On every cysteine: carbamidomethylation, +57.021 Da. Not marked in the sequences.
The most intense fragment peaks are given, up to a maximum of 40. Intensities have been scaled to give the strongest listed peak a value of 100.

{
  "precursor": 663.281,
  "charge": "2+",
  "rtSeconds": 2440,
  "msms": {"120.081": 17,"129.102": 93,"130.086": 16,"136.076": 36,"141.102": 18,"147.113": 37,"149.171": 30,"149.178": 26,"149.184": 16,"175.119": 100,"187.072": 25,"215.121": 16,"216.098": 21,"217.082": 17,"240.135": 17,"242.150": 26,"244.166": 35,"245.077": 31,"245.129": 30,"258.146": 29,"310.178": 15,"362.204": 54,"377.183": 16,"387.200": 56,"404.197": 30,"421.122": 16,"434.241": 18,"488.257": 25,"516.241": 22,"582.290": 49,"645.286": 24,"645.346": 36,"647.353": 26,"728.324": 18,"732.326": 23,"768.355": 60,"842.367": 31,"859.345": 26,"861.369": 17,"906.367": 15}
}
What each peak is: [(120.081, "imm. F"), (175.119, "y(1)"), (387.200, "y(3)"), (516.241, "y(4)"), (645.286, "y(5)"), (728.324, "y(6)-CH4SO"), (842.367, "y(7)-CH4SO"), (906.367, "y(7)")]
Plausible peptides: {"GTNFNM(+15.99)EEPDR": "good"}
Formula: C53H80N16O22S
Matched intensity: 23%
Backbone bonds with an ion: 5 of 10
Neutral mass: 1324.547 Da

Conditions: Source organism: Fusobacterium nucleatum subsp. nucleatum ATCC 23726. Experimental condition: strain: ATCC 23726; material: cells; genome: NZ_CP028109.1. Digestion protease: trypsin. Precursors were fragmented using HCD; instrument: Orbitrap Fusion.